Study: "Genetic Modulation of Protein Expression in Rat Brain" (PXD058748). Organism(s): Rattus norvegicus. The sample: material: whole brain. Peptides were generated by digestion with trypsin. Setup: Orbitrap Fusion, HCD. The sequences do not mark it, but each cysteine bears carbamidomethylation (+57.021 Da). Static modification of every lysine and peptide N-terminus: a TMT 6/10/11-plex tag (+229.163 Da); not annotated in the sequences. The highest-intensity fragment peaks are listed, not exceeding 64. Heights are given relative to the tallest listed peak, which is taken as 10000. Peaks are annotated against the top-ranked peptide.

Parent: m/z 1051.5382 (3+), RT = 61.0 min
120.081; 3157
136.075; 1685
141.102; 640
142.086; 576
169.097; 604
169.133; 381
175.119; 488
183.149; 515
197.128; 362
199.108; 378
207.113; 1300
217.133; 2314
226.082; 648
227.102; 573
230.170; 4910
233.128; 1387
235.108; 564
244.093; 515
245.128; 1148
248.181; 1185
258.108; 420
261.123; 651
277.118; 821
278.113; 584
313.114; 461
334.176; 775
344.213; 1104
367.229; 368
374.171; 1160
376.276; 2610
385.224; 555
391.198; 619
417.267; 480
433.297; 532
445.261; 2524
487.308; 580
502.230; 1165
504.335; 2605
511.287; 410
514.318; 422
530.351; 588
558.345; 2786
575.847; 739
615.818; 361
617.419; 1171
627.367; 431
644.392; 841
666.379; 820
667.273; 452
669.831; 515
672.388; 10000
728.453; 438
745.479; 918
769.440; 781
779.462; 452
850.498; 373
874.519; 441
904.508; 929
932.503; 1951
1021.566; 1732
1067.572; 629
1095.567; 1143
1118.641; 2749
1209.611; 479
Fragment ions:
| m/z | ion |
|---|---|
| 376.276 | y(1) +K |
| 504.335 | y(2) +Q |
| 617.419 | y(3) +I |
| 745.479 | y(4) +Q |
| 874.519 | y(5) +E |
| 1118.641 | y(7) +PF |
| 344.213 | b(1) +N |
| 445.261 | b(2) +T |
| 558.345 | b(3) +L |
| 672.388 | b(4) +N |
| 769.440 | b(5) +P |
| 932.503 | b(6) +Y |
| 1095.567 | b(7) +Y |
| 1209.611 | b(8) +N |
| 487.308 | y(2)-NH3 |
| 728.453 | y(4)-NH3 |
| 417.267 | a(2) |
| 530.351 | a(3) |
| 644.392 | a(4) |
| 904.508 | a(6) |
| 1067.572 | a(7) |
| 169.133 | int VP-CO |
| 197.128 | int VP |
| 207.113 | int SF-CO |
| 217.133 | int PF-CO |
| 226.082 | int NE-H2O |
| 233.128 | int PY-CO |
| 235.108 | int SF |
| 244.093 | int NE |
| 245.128 | int PF |
| 258.108 | int EQ |
| 261.123 | int PY |
| 277.118 | int FE |
| 278.113 | int YN |
| 374.171 | int PFE |
| 502.230 | int PFEQ |
| 667.273 | int PYYNE |
| 120.081 | imm F |
| 136.075 | imm Y |
| 230.170 | intact tag |
Ranked matches:
1. NTLNPYYNESFSFEVPFEQIQK, very high
Modifications: only the fixed ones
Molecular formula: C141[13C]8H216N30[15N]2O43
Mass error: +0.6 ppm
Explained intensity: 80%
Cleavages seen: 14 of 21
Residues whose order the peaks leave open: E9-V15, P16-F17